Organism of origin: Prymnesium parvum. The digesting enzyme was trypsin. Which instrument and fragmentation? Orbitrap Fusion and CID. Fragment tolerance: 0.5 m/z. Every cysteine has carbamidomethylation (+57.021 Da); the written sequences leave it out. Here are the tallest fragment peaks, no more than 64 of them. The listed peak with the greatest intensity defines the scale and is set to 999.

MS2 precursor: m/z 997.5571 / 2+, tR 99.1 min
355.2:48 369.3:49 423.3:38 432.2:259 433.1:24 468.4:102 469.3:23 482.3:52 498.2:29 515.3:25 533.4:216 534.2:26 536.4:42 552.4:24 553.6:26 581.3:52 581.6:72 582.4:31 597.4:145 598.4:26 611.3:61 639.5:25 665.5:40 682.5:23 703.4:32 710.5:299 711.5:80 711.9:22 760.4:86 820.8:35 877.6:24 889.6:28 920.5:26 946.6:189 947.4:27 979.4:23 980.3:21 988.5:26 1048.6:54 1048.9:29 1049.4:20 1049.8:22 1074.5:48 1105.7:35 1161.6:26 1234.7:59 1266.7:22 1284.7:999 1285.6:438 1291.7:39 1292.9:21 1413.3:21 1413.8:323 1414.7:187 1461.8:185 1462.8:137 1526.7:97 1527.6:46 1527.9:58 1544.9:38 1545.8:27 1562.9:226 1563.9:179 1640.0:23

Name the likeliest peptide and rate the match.
VAAILLEPLQGEGGITPSTK 0.99

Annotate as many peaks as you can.
ion	m/z
y13	1284.7
y13 13C	1285.6
y14	1413.8
b7	710.5
y4	432.2
b16	1562.9
y5	533.4
y10	946.6
y14 13C	1414.7
b15	1461.8
b16 13C	1563.9
b15 13C	1462.8
b5	468.4
y15	1526.7
y8	760.4
b7 13C	711.5
b12	1234.7
b10	1048.6
b6	581.3
y11	1074.5
b4	355.2
y15 13C	1527.6
b13	1291.7
b16-H2O	1544.9
b11	1105.7
y7	703.4
y9	889.6
b16-H2O 13C	1545.8
y10 13C	947.4
y5 13C	534.2
b9	920.5
y5-H2O	515.3
y4 13C	433.1
b5 13C	469.3
y16	1640.0
a7	682.5
y13-H2O	1266.7
b13 13C	1292.9

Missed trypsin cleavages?
None.

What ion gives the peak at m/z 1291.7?
The identity of the m/z 1291.7 peak is b13: the first 13 residues (VAAILLEPLQGEG), charge 1+.